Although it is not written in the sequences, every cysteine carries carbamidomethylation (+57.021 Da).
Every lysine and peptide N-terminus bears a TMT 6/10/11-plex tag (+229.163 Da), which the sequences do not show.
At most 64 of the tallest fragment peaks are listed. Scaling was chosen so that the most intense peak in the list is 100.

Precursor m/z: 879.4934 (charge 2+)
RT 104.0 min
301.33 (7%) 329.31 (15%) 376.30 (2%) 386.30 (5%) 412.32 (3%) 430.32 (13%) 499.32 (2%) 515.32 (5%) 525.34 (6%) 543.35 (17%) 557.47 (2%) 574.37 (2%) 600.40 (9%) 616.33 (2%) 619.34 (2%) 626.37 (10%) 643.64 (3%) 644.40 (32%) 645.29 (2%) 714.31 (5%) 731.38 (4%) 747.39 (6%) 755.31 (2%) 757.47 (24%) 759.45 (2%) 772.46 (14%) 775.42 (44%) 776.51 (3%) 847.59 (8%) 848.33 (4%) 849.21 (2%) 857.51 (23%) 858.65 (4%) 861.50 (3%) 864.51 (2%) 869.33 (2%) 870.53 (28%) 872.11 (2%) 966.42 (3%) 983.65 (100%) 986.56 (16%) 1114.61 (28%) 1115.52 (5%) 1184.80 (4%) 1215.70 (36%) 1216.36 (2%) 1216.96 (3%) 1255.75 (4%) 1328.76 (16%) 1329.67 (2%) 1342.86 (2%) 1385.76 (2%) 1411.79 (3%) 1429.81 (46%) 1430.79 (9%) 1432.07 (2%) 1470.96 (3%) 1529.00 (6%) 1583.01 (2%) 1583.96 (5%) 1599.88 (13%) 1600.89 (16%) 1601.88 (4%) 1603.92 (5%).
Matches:
1. VTLTMPNPTASQIR - confident, 99%
Calculated mass: 1756.9708 Da
Mass error: +0.8 ppm
Bonds covered: 11 of 13
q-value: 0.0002
From protein: Uncharacterized protein (PAPYR_310, A0ABQ8UVD8)
Protein's organism: Paratrimastix pyriformis
Measured neutral mass: 1756.972 Da
Stretches of unproven order: P6-N7, P8-T9
Interpreted peaks: 574.37 y(5); 772.46 y(7); 983.65 y(9); 1114.61 y(10); 1215.70 y(11); 1328.76 y(12); 1429.81 y(13); 329.31 b(1); 430.32 b(2); 543.35 b(3); 644.40 b(4); 775.42 b(5); 986.56 b(7); 1184.80 b(9); 1255.75 b(10); 1342.86 b(11); 1470.96 b(12); 1583.96 b(13); 1411.79 y(13)-H2O; 412.32 b(2)-H2O; 525.34 b(3)-H2O; 626.37 b(4)-H2O; 757.47 b(5)-H2O; 301.33 a(1); 515.32 a(3); 870.53 prec-H2O++; 645.29 b(4) isotope; 776.51 b(5) isotope; 1115.52 y(10) isotope; 1329.67 y(12) isotope; 1430.79 y(13) isotope

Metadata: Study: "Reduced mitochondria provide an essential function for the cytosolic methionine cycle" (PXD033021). This sample is of Paratrimastix pyriformis origin. Conditions of this sample: material: cells; tmt channels: differential centrifugation subcellular fractions (LOPIT). Cleavage enzyme: trypsin. Note that the data were acquired on Orbitrap Fusion with CID fragmentation. Fragment masses are of low resolution, good to about 0.5 m/z.